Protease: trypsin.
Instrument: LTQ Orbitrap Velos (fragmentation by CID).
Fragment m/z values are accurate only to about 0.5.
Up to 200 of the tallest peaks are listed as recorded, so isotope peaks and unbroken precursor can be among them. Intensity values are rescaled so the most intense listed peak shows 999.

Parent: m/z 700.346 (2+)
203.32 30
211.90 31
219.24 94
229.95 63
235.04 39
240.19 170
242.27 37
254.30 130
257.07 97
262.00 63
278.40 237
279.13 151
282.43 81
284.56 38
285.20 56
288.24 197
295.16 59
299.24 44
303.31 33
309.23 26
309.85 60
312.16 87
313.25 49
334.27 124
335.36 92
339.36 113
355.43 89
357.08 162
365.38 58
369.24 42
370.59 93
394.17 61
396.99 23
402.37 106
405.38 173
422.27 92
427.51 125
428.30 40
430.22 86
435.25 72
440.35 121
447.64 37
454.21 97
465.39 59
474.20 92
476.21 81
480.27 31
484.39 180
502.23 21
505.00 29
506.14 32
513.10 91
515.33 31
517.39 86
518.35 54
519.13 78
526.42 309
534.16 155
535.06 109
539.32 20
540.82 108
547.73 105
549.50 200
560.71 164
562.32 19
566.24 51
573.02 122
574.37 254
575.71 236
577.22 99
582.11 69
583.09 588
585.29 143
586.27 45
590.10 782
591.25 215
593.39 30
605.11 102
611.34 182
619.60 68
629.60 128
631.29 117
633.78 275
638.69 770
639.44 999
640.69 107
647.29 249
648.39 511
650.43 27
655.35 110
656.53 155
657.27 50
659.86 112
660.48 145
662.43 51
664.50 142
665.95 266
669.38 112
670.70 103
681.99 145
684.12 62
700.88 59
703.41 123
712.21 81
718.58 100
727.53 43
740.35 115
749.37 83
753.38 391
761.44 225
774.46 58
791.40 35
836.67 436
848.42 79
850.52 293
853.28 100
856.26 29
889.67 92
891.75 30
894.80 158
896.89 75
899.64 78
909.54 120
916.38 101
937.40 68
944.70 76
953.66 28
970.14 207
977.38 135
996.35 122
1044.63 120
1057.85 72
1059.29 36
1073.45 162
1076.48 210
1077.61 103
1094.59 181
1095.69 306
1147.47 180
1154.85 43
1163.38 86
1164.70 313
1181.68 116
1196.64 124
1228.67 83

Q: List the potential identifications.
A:
  NIQQYNSFVSLS, 0.99

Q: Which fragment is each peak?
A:
| m/z | ion |
|---|---|
| 219.24 | y2 |
| 288.24 | y3-H2O |
| 405.38 | y4 |
| 484.39 | b4 |
| 639.44 | y6 |
| 647.29 | b5 |
| 753.38 | y7 |
| 761.44 | b6 |
| 848.42 | b7 |
| 916.38 | y8 |
| 1044.63 | y9 |
| 1094.59 | b9 |
| 1181.68 | b10 |

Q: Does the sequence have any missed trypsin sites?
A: Zero missed sites.

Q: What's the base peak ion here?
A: m/z 639.44 is labelled y6, which refers to the last 6 residues (SFVSLS), charge 1+.

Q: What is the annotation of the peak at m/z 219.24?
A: Assignment for m/z 219.24: y2, i.e. the last 2 residues (LS), charge 1+.